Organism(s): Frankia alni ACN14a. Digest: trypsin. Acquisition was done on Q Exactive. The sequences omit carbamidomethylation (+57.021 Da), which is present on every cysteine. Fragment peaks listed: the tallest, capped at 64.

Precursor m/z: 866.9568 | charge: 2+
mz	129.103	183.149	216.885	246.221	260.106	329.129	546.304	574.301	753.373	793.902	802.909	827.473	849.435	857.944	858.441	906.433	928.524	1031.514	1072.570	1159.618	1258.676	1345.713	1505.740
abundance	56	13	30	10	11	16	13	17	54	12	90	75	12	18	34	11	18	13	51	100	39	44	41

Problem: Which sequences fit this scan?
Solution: KVCSVSGSTPAENIRK (99%)

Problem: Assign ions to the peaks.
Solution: 129.103 (y(1)-18) | 260.106 (int(VC)) | 546.304 (a(5)) | 574.301 (b(5)) | 753.373 (y(14)(2+)) | 793.902 (b(15)(2+)) | 802.909 (y(15)(2+)) | 827.473 (y(7)) | 857.944 (p-18(2+)) | 858.441 (p-17(2+)) | 906.433 (b(9)) | 928.524 (y(8)) | 1072.570 (y(10)) | 1159.618 (y(11)) | 1258.676 (y(12)) | 1345.713 (y(13)) | 1505.740 (y(14))

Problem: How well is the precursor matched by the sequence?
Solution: Theoretical m/z = 866.9542, thus error = +3.0 ppm.

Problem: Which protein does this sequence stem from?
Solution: Glutamate binding protein of ABC transporter system (FRAAL5714, Q0RDX0), residues 203 to 218.

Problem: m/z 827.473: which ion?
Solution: Peak m/z 827.473 -> y(7): the last 7 residues (PAENIRK), charge 1+.